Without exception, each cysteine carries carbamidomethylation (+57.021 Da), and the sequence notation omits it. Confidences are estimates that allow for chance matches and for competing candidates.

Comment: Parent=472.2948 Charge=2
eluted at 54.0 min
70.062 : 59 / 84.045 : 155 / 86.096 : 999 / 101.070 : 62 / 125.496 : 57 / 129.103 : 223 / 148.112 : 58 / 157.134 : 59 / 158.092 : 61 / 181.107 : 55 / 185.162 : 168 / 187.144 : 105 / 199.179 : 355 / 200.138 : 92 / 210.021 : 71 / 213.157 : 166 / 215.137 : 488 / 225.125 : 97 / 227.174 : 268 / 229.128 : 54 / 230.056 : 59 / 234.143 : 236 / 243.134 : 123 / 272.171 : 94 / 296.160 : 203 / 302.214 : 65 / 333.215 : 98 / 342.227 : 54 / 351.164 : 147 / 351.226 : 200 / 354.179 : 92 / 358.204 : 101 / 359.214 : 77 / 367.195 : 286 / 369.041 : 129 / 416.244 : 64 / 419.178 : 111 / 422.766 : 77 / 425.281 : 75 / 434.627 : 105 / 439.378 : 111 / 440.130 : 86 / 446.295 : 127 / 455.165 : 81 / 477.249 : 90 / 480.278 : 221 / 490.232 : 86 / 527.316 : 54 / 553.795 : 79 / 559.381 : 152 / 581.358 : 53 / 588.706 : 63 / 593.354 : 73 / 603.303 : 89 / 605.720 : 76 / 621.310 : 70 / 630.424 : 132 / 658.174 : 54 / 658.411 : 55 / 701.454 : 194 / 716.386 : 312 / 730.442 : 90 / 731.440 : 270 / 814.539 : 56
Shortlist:
#1 ELAALLVSK - 99%
Calculated mass: 942.5750 Da
Share of listed intensity explained: 56%
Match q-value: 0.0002
Source protein: 26S proteasome non-ATPase regulatory subunit 1 homolog (L484_021586, W9RXQ6)
Measured neutral mass: 942.575 Da
Residues the ladder does not order: S8-K9
Labelled peaks: 84.045 -> E-18 immonium, 86.096 -> L/I immonium, 129.103 -> y1-18, 199.179 -> int LL-28, 213.157 -> int LV, 215.137 -> a2, 225.125 -> b2-18, 227.174 -> int LL, 234.143 -> y2, 243.134 -> b2, 296.160 -> b3-18, 333.215 -> y3, 342.227 -> y7-18^2+, 351.226 -> y7^2+, 367.195 -> b4-18, 446.295 -> y4, 480.278 -> b5-18, 559.381 -> y5, 593.354 -> b6-18, 630.424 -> y6, 701.454 -> y7, 814.539 -> y8

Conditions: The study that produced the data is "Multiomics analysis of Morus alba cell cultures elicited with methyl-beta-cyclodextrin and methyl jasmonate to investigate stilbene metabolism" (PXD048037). Material from Morus alba was analysed. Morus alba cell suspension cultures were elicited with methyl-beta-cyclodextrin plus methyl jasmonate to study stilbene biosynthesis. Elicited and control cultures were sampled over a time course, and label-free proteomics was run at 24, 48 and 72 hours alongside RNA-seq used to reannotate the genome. Sample details: material: suspension culture cells; extract: total protein, phenol extraction, tryptic digest; time: 48 h. Proteolytic enzyme: trypsin. MS2 spectra: CID, acquired on 6550 iFunnel Q-TOF LC/MS.